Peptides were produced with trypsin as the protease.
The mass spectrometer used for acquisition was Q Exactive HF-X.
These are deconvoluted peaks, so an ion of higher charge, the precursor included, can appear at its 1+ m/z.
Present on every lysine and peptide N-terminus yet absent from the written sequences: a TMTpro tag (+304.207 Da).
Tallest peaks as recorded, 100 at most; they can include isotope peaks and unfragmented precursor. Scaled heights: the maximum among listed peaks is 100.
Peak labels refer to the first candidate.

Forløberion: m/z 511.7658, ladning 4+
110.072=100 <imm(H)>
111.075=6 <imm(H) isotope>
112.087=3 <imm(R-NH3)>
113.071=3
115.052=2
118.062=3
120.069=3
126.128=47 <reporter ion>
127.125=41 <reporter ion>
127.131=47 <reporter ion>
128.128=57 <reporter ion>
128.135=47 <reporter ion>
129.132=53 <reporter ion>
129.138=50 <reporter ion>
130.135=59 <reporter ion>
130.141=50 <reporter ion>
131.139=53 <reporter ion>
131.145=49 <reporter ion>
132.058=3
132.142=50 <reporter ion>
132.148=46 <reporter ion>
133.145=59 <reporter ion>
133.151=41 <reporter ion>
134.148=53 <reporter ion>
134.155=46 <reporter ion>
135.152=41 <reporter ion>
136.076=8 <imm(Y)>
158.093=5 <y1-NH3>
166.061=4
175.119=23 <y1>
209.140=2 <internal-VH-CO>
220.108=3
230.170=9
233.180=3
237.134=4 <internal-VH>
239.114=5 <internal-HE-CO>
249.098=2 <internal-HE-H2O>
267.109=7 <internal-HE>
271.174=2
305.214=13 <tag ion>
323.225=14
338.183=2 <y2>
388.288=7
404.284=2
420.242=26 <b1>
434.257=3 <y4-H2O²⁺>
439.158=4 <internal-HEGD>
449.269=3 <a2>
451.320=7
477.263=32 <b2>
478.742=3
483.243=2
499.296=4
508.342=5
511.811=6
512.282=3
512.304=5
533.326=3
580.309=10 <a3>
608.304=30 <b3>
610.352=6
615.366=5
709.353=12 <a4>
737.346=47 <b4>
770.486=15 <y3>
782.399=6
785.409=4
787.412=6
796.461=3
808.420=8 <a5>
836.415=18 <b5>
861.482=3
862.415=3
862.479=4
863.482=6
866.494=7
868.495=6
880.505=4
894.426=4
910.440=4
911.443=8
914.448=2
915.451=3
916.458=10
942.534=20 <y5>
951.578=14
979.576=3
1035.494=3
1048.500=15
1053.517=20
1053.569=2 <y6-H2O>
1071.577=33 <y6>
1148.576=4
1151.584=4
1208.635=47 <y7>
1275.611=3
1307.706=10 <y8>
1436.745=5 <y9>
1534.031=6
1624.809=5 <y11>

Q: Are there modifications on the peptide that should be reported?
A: The answer is no.

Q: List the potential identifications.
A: DGMEVHEGDKYR
Certainty: very high, 99%

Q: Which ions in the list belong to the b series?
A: b1, b2, b3, b4 and b5.